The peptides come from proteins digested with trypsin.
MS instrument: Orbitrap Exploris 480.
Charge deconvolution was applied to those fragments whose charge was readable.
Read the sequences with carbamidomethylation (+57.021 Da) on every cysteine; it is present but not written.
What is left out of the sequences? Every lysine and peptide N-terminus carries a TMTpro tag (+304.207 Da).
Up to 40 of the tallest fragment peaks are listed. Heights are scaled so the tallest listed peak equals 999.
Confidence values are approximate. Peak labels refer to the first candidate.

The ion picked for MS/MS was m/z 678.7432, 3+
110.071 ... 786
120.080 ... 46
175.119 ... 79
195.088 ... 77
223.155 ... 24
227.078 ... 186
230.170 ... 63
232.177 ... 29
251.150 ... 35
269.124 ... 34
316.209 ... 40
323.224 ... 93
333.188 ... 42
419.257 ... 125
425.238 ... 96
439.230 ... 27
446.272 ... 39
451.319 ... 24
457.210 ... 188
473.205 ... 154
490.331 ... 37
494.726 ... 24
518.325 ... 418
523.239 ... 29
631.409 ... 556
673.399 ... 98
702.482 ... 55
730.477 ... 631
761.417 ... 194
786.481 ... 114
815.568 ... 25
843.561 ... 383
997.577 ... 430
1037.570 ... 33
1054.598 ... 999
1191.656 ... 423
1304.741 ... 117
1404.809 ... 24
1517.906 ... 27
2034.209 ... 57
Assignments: y1 +R = 175.119, y3 +GT = 333.188, y4 +L = 446.272, y6 +NL = 673.399, y7 +L = 786.481, y9 +PN = 997.577, y10 +G = 1054.598, y11 +H = 1191.656, y12 +L = 1304.741, b1 +N = 419.257, b2 +V = 518.325, b3 +L = 631.409, b4 +V = 730.477, b5 +L = 843.561, y10-NH3 = 1037.570, a2 = 490.331, a4 = 702.482, a5 = 815.568, parent = 2034.209, int. HG = 195.088, int. LH-CO = 223.155, int. LH = 251.150, int. GPN = 269.124, int. PNLN = 439.230, immonium H = 110.071
Matches:
  NVLVLHGPNLNLLGTR 0.99
Modifications: only the fixed ones | Elemental formula: C85[13C]7H157N25[15N]2O24 | Calculated monoisotopic mass: 2033.2070 Da | Order taken from the database: P8-N9, N11-L12, G14-T15